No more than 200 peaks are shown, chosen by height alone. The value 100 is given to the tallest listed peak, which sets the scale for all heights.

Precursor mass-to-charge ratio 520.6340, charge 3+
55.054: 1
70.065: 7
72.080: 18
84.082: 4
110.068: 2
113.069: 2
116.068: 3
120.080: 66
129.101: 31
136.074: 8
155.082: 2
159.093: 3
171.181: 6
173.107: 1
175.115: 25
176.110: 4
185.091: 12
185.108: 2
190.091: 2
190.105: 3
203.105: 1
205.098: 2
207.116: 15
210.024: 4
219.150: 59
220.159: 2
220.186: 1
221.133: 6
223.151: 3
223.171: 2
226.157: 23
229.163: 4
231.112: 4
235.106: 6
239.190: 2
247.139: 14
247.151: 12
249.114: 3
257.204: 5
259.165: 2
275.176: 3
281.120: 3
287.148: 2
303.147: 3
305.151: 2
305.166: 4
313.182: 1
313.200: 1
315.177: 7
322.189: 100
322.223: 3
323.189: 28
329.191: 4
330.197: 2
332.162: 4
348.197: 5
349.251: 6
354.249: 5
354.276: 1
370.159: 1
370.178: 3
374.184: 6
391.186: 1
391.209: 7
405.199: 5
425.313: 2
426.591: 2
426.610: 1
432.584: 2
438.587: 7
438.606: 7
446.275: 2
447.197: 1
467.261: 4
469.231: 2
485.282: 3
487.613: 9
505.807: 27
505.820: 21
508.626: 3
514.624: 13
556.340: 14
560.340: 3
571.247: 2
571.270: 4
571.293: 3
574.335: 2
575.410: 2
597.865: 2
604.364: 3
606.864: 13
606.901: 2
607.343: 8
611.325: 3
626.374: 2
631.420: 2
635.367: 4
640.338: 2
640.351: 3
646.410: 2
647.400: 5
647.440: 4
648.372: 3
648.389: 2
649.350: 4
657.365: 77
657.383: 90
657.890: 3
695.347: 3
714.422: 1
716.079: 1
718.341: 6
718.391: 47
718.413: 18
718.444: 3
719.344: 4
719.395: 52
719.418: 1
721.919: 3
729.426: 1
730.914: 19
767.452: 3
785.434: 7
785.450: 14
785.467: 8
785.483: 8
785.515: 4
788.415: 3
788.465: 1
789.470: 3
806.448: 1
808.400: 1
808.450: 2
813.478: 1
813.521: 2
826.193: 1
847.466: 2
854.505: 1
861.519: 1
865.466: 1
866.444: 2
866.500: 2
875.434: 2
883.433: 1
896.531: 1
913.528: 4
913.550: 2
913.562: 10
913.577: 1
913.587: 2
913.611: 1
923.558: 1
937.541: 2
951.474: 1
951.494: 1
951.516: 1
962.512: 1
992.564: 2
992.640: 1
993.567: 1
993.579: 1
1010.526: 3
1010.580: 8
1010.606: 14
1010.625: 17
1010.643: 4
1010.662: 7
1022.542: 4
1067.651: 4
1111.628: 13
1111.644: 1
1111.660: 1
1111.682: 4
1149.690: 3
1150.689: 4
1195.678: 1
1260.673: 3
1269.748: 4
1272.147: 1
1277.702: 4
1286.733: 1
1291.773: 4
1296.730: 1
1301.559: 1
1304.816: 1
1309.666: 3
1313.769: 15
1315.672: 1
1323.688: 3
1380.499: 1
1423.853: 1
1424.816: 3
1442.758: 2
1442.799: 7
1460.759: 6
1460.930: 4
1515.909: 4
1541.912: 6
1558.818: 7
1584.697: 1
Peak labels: 70.07 imm(P), 72.08 imm(V), 84.08 imm(K-NH3), 120.08 imm(F), 219.15 a2, 329.19 y6++, 348.20 b3, 354.25 internal-PKK, 446.28 y4, 487.61 y13+++, 505.81 y9++, 514.62 prec-H2O+++, 556.34 y10++, 597.87 y11-H2O++, 606.86 y11++, 640.34 y6-NH3, 648.37 y12-H2O++, 657.37 y6, 657.38 y12++, 657.89 y12++ 13C, 721.92 y13-H2O++, 730.91 y13++, 767.45 y7-H2O, 785.47 y7, 896.53 y8-NH3, 913.56 y8, 1010.61 y9, 1111.66 y10, 1195.68 y11-NH3, 1296.73 y12-NH3, 1313.77 y12, 1442.80 y13-H2O
Sequence: VFTTTPKKPNSALR
Posterior probability: 0.99
Modifications: none
Molecular formula: C70H118N20O20
Explained intensity: 37%
Neutral mass: 1558.880 Da
Order taken from the database: P9-N10, S11-R14

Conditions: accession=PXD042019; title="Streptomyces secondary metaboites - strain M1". The sample under study is from Streptomyces globisporus. Experimental condition: strain: M1 (rhizosphere isolate); material: mycelium (intracellular proteins); time: 3 days; extract: tryptic/Lys-C peptides of TCA-precipitated protein. Digestion was done with trypsin. The data come from TripleTOF 5600.